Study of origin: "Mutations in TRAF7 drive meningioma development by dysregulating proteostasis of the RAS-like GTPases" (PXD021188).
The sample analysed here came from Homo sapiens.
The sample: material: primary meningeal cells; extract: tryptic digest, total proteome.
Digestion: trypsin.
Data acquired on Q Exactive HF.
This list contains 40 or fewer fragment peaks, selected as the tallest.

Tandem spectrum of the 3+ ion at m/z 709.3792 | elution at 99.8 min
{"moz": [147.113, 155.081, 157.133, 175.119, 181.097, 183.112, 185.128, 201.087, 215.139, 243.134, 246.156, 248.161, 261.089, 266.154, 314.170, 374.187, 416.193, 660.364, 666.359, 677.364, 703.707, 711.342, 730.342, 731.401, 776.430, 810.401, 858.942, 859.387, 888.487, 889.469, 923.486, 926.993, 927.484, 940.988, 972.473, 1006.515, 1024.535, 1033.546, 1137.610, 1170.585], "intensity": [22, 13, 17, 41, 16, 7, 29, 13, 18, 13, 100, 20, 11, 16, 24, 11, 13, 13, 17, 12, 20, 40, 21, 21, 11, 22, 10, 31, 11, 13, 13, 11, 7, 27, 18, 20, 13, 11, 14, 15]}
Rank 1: GPVREGDVLTLLESEREAR [secure, 99%]
Modifications: none; Molecular formula: C89H152N28O32; Calculated mass: 2125.1127 Da; Intensity explained: 61%; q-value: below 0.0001; Protein: Small ribosomal subunit protein eS28 (RPS28, P62857); Location: 48-66; Species: Homo sapiens; Precursor neutral mass: 2125.116 Da
Interpreted peaks: 155.081 b2, 175.119 y1, 201.087 int EA, 215.139 int LT, 243.134 int LE, 246.156 y2, 266.154 y4²⁺, 374.187 y6²⁺, 703.707 p-NH3³⁺, 711.342 b7, 730.342 y6-NH3, 810.401 b8, 858.942 y15²⁺, 859.387 y7-NH3, 923.486 b9, 940.988 b17²⁺, 972.473 y8-NH3, 1006.515 b10-H2O, 1024.535 b10, 1137.610 b11